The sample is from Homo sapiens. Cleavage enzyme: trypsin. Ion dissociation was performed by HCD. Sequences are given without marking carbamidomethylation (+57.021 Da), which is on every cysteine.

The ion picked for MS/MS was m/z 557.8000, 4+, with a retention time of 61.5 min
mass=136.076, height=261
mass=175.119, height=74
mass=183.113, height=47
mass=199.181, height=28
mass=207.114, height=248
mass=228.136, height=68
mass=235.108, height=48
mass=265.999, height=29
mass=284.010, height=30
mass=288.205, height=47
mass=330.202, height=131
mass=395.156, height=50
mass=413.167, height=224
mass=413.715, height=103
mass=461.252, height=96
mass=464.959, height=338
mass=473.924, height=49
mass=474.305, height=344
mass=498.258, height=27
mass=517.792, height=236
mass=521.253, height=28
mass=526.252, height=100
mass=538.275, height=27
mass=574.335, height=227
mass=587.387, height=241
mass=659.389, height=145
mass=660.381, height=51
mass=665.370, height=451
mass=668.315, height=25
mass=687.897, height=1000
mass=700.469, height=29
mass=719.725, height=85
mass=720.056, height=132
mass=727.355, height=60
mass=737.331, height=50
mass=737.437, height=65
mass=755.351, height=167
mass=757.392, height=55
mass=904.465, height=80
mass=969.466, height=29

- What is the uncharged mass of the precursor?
  Evaluating 4 × (m/z − 1.00728) gives 2227.171 Da.

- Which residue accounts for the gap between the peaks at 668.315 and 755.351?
  A difference of 87.036 is observed; it matches serine (S), residue mass 87.032.

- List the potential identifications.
  AYYRNSVGGLLLFDITNRR (prob. 90%)

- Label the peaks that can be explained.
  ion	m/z
y1	175.119
y5^2+	330.202
y7^2+	461.252
y8^2+	517.792
y9^2+	574.335
y12^2+	687.897
y13^2+	737.437
y17^3+	665.370
y18^3+	719.725
b2	235.108
b5	668.315
b6	755.351
y6-17	757.392
y7-17	904.465
a2	207.114
a6	727.355
internal GGL	228.136
imm(Y)	136.076
y18^3+ M+1	720.056